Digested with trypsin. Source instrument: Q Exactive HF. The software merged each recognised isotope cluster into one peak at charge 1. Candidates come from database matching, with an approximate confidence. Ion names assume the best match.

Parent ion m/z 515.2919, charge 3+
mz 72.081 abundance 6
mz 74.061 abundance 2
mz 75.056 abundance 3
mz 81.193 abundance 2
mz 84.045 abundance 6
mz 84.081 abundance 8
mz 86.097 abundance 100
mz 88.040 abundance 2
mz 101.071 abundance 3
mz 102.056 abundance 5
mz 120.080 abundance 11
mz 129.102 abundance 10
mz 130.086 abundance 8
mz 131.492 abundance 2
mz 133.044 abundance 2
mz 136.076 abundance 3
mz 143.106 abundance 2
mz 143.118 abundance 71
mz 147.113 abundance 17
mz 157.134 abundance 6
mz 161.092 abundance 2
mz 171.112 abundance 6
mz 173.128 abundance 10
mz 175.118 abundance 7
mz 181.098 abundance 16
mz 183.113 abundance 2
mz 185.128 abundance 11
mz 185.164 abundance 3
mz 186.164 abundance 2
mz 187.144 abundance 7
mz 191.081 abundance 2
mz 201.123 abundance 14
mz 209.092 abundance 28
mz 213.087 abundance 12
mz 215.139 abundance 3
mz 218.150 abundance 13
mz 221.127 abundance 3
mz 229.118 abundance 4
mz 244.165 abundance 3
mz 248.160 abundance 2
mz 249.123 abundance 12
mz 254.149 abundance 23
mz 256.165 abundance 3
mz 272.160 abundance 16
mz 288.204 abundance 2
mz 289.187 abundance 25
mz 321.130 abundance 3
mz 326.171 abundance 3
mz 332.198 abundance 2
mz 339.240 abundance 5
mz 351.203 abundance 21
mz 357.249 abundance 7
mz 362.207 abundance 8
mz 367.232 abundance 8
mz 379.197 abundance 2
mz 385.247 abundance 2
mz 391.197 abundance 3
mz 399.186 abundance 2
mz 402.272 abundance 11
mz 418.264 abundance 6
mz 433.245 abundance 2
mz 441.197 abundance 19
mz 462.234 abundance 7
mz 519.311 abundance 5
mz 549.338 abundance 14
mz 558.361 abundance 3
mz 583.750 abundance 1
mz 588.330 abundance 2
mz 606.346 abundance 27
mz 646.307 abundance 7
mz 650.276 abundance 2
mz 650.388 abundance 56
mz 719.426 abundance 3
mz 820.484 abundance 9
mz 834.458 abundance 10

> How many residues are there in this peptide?
A total of 15 residues.

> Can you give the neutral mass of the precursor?
The expression (m/z − 1.00728) × 3 evaluates to 1542.854 Da.

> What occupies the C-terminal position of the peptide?
It is lysine (K).

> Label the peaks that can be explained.
m/z 147.113: y1
m/z 74.061: y1^2
m/z 248.160: y2
m/z 418.264: y4
m/z 519.311: y5
m/z 606.346: y6
m/z 719.426: y7
m/z 834.458: y8
m/z 185.128: b2
m/z 272.160: b3
m/z 385.247: b4
m/z 129.102: y1-18
m/z 130.086: y1-17
m/z 201.123: y4-17^2
m/z 588.330: y6-18
m/z 254.149: b3-18
m/z 367.232: b4-18
m/z 157.134: a2
m/z 244.165: a3
m/z 357.249: a4
m/z 326.171: internal IPD
m/z 441.197: internal PDID
m/z 84.081: imm. K-17
m/z 86.097: imm. L/I
m/z 88.040: imm. D

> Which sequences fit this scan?
IASIPDIDISTIGTK
Reliability: confident, 99%

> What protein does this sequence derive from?
Phosphoglucomutase (SMACR_04221, A0A8S8ZTC5), residues 156 to 170.

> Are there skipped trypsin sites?
Zero missed sites.

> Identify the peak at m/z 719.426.
The ion at m/z 719.426 is y7, corresponding to the last 7 residues (ISTIGTK), charge 1+.

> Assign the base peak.
The annotation at m/z 86.097 is imm. L/I, which stands for the immonium ion of leucine or isoleucine.